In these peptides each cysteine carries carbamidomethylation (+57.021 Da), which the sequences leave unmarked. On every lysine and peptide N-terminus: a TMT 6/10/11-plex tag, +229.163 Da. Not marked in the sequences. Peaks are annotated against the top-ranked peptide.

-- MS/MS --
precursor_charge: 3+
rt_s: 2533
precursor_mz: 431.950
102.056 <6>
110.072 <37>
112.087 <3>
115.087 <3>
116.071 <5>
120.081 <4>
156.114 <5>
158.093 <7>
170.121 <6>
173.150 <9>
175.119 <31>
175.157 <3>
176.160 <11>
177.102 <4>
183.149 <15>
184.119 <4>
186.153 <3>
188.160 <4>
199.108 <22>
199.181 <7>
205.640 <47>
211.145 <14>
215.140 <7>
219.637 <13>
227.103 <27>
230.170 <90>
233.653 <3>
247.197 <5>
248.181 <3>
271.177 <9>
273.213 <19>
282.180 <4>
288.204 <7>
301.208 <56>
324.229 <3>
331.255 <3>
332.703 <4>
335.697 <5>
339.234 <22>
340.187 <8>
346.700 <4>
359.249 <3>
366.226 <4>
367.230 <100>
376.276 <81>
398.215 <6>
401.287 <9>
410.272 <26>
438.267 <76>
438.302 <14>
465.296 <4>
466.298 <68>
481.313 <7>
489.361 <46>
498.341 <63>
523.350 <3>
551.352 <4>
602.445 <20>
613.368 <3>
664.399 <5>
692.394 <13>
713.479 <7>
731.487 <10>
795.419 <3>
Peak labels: 102.056: imm E, 230.170: cleaved tag, 273.213: a1, 301.208: b1, 359.249: y1-17, 376.276: y1, 489.361: y2, 602.445: y3, 713.479: y4-18, 731.487: y4
Sequence: AVYELLK (0.90)
Formula: C56[13C]8H106N10[15N]2O15
Calculated monoisotopic mass: 1292.8110 Da
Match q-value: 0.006
Measured neutral mass: 1292.828 Da
Order taken from the database: V2-Y3

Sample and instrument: Material from Mus musculus was analysed. The sample: material: skeletal muscle. Enzymatic digestion was performed using trypsin. Source instrument: Q Exactive HF.